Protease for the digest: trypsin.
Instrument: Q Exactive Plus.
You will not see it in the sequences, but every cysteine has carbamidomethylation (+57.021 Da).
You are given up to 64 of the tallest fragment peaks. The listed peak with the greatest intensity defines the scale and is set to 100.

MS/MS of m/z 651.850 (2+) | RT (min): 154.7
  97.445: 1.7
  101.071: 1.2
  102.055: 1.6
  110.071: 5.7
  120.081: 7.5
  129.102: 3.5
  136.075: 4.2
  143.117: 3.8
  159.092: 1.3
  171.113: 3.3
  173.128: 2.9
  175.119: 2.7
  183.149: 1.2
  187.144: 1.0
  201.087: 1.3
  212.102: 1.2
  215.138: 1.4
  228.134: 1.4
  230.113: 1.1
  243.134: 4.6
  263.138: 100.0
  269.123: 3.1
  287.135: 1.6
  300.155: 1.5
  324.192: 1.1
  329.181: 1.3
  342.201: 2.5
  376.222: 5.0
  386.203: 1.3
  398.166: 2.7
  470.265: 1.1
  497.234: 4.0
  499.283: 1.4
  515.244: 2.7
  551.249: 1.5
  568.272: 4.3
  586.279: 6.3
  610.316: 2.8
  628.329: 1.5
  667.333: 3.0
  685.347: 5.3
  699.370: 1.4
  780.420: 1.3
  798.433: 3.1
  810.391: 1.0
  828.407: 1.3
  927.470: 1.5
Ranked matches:
- VAEGTQVLELPF, probability 0.99
PTMs: none
Formula: C60H95N13O19
Precursor neutral mass: 1301.685 Da
Labelled peaks: 263.138: y(2)+; 120.081: Imm-F; 586.279: b(6)+; 685.347: b(7)+; 376.222: y(3)+; 243.134: internal LE; 568.272: b(6)-H2O+; 143.117: a(2)+; 171.113: b(2)+; 798.433: b(8)+; 269.123: internal GTQ-H2O; 667.333: b(7)-H2O+; 342.201: internal VLE; 102.055: Imm-E; 287.135: internal GTQ; 927.470: b(9)+; 300.155: b(3)+; 215.138: internal LE-CO; 228.134: internal QV; 386.203: internal GTQV; 201.087: internal AE; 780.420: b(8)-H2O+; 329.181: internal TQV; 101.071: Imm-Q; 212.102: internal TQ-H2O; 230.113: internal TQ; 324.192: internal VLE-H2O